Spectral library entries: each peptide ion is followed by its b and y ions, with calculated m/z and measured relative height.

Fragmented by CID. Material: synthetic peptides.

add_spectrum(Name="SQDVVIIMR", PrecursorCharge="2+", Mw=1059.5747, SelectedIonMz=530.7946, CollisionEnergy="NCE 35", mz=[845.491, 631.396, 430.193, 419.243, 216.098, 730.464, 331.125, 306.159, 642.346, 755.430, 423.249, 175.119, 487.279, 886.470, 316.202, 973.550], rel_int=[100, 75, 47, 26, 26, 25, 21, 20, 15, 14, 13, 8, 7, 7, 6, 1], annotation=["y(7)", "y(5)", "b(4)", "y(3)", "b(2)", "y(6)", "b(3)", "y(2)", "b(6)", "b(7)", "y(7)^2+", "y(1)", "y(8)^2+", "b(8)", "y(5)^2+", "y(8)"])

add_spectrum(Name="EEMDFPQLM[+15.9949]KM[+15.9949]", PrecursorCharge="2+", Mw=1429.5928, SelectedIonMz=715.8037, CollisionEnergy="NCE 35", mz=[779.379, 586.761, 441.184, 926.447, 554.268, 652.228, 294.148, 463.727, 1041.474, 521.241, 1137.459, 390.133, 390.193, 990.424, 505.160, 1172.515, 877.340, 682.326, 1265.554, 651.282, 259.092, 633.281, 749.281, 341.667], rel_int=[100, 20, 19, 17, 16, 15, 12, 9, 8, 6, 5, 5, 5, 4, 4, 4, 4, 4, 4, 4, 3, 1, 1, 1], annotation=["y(6)", "y(9)^2+", "y(3)", "y(7)", "y(4)", "b(5)", "y(2)", "y(7)^2+", "y(8)", "y(8)^2+", "b(9)", "b(3)", "y(6)^2+", "b(8)", "b(4)", "y(9)", "b(7)", "y(5)", "b(10)", "y(10)^2+", "b(2)", "b(10)^2+", "b(6)", "y(5)^2+"])

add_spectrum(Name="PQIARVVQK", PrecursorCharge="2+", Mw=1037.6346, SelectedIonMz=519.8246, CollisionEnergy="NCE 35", mz=[813.531, 764.478, 892.536, 226.119, 446.772, 374.240, 700.446, 665.409, 471.298, 339.203, 407.269, 275.171, 382.742, 473.308, 629.409, 941.589, 566.341, 410.240, 333.208, 315.208, 283.674, 350.727, 147.113], rel_int=[100, 90, 75, 68, 60, 57, 45, 41, 35, 16, 15, 12, 11, 10, 10, 9, 9, 8, 7, 4, 1, 1, 1], annotation=["y(7)", "b(7)", "b(8)", "b(2)", "b(8)^2+", "y(3)", "y(6)", "b(6)", "y(8)^2+", "b(3)", "y(7)^2+", "y(2)", "b(7)^2+", "y(4)", "y(5)", "y(8)", "b(5)", "b(4)", "b(6)^2+", "y(5)^2+", "b(5)^2+", "y(6)^2+", "y(1)"])